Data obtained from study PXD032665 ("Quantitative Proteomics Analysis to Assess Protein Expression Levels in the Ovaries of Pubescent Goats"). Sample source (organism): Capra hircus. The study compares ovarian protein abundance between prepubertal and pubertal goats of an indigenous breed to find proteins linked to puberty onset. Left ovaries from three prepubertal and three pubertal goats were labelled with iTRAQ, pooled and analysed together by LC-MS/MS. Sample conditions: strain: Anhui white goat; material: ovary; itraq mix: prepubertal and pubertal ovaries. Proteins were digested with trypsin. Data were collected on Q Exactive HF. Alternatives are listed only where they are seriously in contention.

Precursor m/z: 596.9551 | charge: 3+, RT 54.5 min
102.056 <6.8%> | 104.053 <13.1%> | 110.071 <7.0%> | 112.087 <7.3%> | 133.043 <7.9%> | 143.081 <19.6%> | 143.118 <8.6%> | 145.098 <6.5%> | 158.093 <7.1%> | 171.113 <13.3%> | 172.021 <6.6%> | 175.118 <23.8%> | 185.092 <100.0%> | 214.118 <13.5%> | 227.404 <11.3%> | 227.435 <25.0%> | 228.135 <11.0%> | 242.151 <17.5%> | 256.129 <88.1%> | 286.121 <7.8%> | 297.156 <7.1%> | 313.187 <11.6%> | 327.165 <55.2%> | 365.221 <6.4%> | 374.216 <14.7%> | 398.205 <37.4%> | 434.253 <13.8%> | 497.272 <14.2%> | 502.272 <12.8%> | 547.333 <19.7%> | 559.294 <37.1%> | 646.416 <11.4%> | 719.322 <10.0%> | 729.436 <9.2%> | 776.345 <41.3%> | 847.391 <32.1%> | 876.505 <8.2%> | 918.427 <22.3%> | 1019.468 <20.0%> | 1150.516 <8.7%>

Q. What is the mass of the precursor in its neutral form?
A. 1787.843 Da, from (m/z − 1.00728) × 3.

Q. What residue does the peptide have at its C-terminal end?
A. R (arginine).

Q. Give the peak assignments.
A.
y1 +R	175.118
y4 +GAA	374.216
y6 +GA	502.272
y7 +G	559.294
y8 +C[Carbamidomethyl]	719.322
y9 +G	776.345
y10 +A	847.391
y11 +A	918.427
y12 +T	1019.468
y13 +M	1150.516
b2 +[Acetyl]-AA	185.092
b3 +A	256.129
b4 +A	327.165
b5 +A	398.205
b6 +V	497.272
y1-17	158.093
a3	228.135
internal AA	143.081
internal AV-28	143.118
internal AV	171.113
internal AAA	214.118
internal AAV	242.151
internal AAAV	313.187
immonium M	104.053
immonium R-17	112.087
immonium C(cam)	133.043

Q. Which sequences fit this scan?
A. [Acetyl]-AAAAAVAAMTAAGC[Carbamidomethyl]GGAGAAR (prob. 99%)

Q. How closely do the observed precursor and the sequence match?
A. The error is +1.6 ppm relative to the theoretical m/z of 596.9542.

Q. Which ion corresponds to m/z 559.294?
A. m/z 559.294: y7, the last 7 residues (GGAGAAR), charge 1+.